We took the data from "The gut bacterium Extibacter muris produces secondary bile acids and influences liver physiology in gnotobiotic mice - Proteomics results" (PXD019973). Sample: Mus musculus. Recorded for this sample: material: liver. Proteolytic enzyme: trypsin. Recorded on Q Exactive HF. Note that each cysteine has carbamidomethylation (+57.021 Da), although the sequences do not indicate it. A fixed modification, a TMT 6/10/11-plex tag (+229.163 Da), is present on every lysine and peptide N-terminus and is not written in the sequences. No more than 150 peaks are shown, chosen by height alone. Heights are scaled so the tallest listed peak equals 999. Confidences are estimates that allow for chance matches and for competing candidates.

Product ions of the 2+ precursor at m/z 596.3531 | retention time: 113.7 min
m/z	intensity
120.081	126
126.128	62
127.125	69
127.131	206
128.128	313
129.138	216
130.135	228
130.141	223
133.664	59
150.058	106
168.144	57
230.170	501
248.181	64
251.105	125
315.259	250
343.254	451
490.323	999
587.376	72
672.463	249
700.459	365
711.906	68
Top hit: LFPLIQTM
P(correct): 0.99
Modifications: only the fixed ones | Monoisotopic mass: 1190.6936 Da | Precursor mass error: -1.6 ppm | Explained intensity: 95% | Backbone bonds with an ion: 6 of 7 | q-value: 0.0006 | From protein: Polyadenylate-binding protein (Pabpc4, Q6PHQ9) | Observed mass: 1190.692 Da | Peptide ends: one end was not made by the enzyme | Stretches of unproven order: I5-Q6
Peak annotations: 150.058 y1, 251.105 y2, 343.254 b1, 490.323 b2, 587.376 b3, 700.459 b4, 315.259 a1, 672.463 a4, 120.081 Imm-F, 230.170 tag ion, 126.128 tag reporter, 127.125 tag reporter, 127.131 tag reporter, 128.128 tag reporter, 129.138 tag reporter, 130.135 tag reporter, 130.141 tag reporter